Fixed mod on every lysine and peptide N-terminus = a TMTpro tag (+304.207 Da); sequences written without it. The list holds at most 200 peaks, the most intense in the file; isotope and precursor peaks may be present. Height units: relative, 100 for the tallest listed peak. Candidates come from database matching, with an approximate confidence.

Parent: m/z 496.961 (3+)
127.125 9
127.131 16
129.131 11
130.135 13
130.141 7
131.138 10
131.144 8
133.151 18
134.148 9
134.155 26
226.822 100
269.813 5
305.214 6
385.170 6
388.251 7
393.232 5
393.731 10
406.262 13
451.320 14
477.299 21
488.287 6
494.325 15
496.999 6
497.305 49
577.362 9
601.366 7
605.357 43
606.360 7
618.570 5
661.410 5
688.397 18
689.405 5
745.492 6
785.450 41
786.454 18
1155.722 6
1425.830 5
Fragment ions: 605.357 = b3 | 785.450 = y7 | 134.155 = reporter | 477.299 = b2 | 688.397 = y6 | 133.151 = reporter | 786.454 = y7 iso1 | 127.131 = reporter | 130.135 = reporter | 406.262 = b1 | 129.131 = reporter | 131.138 = reporter | 134.148 = reporter | 127.125 = reporter | 577.362 = a3 | 131.144 = reporter | 601.366 = y5 | 130.141 = reporter | 606.360 = b3 iso1 | 305.214 = intact tag | 385.170 = int. PSAE | 393.232 = y7++ | 689.405 = y6 iso1
Peptide: TAQVPSAELIR (99%)
Formula: C59[13C]7H114N16[15N]2O20 | Calculated mass: 1487.8632 Da | Backbone bonds with an ion: 6 of 10 | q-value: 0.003 | Protein: histidine kinase (Bd0620, Q6MQ63) | Taxon: Bdellovibrio bacteriovorus | Residues the ladder does not order: A7-R11

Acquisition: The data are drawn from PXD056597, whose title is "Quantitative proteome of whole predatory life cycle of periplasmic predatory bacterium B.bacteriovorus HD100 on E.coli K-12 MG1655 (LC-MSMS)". Sample origin: Bdellovibrio bacteriovorus HD100. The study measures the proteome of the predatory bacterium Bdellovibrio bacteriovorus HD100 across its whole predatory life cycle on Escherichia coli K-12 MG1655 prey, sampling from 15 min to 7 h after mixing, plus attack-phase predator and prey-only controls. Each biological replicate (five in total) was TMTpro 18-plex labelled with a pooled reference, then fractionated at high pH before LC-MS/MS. Sample details: strain: HD100 and K-12 MG1655; material: cell pellet; genotype: wild type; medium: Ca/HEPES buffer. Digestion was done with trypsin. The instrument in this experiment was Orbitrap Fusion Lumos.